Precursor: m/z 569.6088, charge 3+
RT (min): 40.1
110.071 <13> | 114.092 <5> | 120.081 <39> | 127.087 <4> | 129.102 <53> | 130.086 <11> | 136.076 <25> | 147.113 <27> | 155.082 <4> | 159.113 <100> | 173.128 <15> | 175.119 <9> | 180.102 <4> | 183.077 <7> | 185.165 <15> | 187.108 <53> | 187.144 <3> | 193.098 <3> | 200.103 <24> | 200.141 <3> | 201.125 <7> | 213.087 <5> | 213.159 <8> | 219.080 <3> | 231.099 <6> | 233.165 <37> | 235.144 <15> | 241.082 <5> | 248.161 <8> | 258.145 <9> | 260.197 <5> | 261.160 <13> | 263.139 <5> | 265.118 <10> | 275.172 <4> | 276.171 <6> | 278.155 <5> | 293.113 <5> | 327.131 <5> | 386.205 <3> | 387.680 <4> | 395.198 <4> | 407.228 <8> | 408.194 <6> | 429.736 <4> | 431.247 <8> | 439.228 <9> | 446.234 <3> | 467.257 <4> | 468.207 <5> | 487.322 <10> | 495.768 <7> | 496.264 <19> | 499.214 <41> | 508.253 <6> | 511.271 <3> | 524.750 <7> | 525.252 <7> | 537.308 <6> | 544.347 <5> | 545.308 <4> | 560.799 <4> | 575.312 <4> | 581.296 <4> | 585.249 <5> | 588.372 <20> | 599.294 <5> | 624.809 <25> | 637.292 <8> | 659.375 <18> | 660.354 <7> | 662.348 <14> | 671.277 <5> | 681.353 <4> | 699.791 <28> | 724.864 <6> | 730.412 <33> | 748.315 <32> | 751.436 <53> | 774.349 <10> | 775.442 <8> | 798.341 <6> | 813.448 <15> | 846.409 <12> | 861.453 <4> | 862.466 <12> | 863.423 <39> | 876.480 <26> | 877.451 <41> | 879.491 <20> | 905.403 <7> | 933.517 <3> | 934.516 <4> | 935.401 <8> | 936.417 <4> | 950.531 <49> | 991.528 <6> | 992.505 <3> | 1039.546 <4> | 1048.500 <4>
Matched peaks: 147.113 is y1 +K, 248.161 is y2 +T, 798.341 is y6, 935.401 is y7 +H, 468.207 is y7 2+, 1048.500 is y8 +L, 524.750 is y8 2+, 581.296 is y9 2+ +I, 624.809 is y10 2+ +S, 681.353 is y11 2+ +I, 724.864 is y12 2+ +S, 129.102 is y1-H2O, 130.086 is y1-NH3, 180.102 is y3-H2O 2+, 241.082 is b2-H2O, 446.234 is b8-H2O 2+, 231.099 is a2, 110.071 is imm. H, 136.076 is imm. Y, 525.252 is y8 2+ M+1
Call: EESISILHEEYETK, probability 0.90
Elemental formula: C74H115N17O29
Calculated mass: 1705.8047 Da
Mass error: -0.1 ppm
Intensity explained: 18%
Bonds covered: 9 of 13
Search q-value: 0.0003
Species: Mus musculus
Another precursor seems to contribute: SVAQYTGGIIK/2 at m/z 568.82, with 187.108 is b2, 258.145 is b3, 260.197 is y2, 386.205 is b4, 487.322 is y5, 588.372 is y6, 751.436 is y7, 879.491 is y8, 950.531 is y9

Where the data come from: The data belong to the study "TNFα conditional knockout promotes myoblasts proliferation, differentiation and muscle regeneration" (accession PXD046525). The sample comes from Mus musculus. Sample conditions: material: primary myoblasts; genotype: floxed control (Tnf flox); time: 2 days differentiation; extract: cytoplasmic protein fraction. Protease: trypsin. Setup: Orbitrap Exploris 480, HCD.